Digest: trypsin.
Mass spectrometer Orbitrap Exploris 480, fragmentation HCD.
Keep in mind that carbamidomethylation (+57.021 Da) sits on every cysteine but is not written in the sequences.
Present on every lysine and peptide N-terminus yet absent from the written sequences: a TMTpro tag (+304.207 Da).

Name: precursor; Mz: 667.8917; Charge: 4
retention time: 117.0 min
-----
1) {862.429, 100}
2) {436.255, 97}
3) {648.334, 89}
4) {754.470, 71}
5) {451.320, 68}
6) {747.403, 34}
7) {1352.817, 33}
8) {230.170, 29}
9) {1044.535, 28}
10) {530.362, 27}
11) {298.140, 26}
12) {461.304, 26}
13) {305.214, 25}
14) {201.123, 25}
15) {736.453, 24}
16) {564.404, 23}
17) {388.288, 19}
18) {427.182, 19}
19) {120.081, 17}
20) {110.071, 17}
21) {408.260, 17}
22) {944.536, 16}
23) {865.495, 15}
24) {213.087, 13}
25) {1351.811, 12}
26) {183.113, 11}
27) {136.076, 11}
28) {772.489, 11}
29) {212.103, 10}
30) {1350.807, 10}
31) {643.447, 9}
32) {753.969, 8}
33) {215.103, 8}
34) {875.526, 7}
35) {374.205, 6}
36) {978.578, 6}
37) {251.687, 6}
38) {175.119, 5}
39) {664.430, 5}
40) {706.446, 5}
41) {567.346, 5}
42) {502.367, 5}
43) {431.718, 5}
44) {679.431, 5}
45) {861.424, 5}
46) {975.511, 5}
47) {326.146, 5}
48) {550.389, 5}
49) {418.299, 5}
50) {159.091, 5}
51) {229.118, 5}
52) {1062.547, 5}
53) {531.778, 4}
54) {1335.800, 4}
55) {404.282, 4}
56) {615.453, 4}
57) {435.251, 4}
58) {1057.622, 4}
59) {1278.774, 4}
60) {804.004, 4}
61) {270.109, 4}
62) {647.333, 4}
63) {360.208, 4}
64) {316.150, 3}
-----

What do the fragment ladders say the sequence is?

Precursor record: m/z 667.8917 | charge 4+ | neutral mass 2667.538 Da.

From a start of water plus a proton (19.018), the y ions read from the C-terminal end:
y1 451.320: +432.302 = K(+304.21)
y2 564.404: +113.084 = L/I
y3 679.431: +115.027 = D
y4 736.453: +57.022 = G
y5 865.495: +129.042 = E
y6 978.578: +113.083 = L/I
Remaining mass between the last y ion and MH+: 1689.97 = an unassigned stretch

For the b series, read from the N-terminus and start from a proton (1.007):
b1 436.255: +435.248 = M with the terminal +304.21
b3 648.334: +212.079 = a gap that may be D + P (this step gives no order)
b4 747.403: +99.069 = V
b5 862.429: +115.026 = D
b6 975.511: +113.082 = L/I
b7 1062.547: +87.036 = S

Given the precursor mass, the b ion at 1062.547 and the y ion at 978.578 break bonds that are 628.43 apart: an unassigned stretch

Together the steps give M(212.079 Da)VDLS(628.43 Da)LEGDLK, with each open stretch written as its mass. Any L could be I.

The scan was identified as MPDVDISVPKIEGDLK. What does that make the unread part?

212.079: PD, 212.080 by calculation
628.43: VPK(+304.21), 628.423 by calculation
Total: 2667.534 Da calculated, 2667.538 Da from the precursor.

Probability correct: 0.99
Assigned peaks:
183.113: int(IS-H2O)
201.123: int(IS)
213.087: int(PD)
215.103: int(DV)
229.118: int(DI)
298.140: int(DIS-H2O)
305.214: intact tag
316.150: int(DIS)
408.260: a1
427.182: int(PDVD)
436.255: b1
451.320: y1
502.367: int(PK-CO)
530.362: int(PK)
564.404: y2
643.447: int(PKI)
648.334: b3
679.431: y3
736.453: y4
747.403: b4
754.470: y8++
772.489: int(PKIE)
804.004: y9++
862.429: b5
865.495: y5
944.536: int(PKIEGD)
975.511: b6
978.578: y6
1044.535: b7-H2O
1062.547: b7